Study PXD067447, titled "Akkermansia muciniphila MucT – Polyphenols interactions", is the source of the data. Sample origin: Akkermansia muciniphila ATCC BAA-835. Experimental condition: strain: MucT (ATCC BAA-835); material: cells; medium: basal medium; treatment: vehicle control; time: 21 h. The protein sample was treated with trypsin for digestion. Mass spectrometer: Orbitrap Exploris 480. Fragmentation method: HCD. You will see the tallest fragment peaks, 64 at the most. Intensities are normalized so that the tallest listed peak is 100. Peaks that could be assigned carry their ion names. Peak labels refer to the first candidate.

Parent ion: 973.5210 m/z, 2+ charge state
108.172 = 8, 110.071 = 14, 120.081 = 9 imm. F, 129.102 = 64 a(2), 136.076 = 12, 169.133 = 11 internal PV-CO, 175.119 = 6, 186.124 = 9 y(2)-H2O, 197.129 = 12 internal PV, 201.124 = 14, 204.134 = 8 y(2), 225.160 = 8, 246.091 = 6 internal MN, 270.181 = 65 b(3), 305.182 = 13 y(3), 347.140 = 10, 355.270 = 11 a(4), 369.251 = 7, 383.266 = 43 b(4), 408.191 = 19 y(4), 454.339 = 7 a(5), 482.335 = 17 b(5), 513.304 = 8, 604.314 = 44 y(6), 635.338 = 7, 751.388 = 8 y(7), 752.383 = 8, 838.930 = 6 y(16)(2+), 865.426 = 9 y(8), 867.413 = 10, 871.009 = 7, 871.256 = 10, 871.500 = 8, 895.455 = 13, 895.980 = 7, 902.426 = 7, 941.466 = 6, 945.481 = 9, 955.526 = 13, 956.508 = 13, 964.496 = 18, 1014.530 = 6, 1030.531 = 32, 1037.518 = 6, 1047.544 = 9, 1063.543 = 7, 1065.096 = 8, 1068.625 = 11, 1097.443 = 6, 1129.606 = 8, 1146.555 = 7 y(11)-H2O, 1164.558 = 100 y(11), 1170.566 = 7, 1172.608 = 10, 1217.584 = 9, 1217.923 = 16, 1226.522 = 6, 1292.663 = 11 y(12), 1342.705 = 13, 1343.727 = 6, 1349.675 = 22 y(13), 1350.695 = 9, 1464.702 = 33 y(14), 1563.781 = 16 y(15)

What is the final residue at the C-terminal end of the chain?
Lysine, i.e. K.

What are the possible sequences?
{"GVLLVDGKPAMNFPVCTGK": "99%"}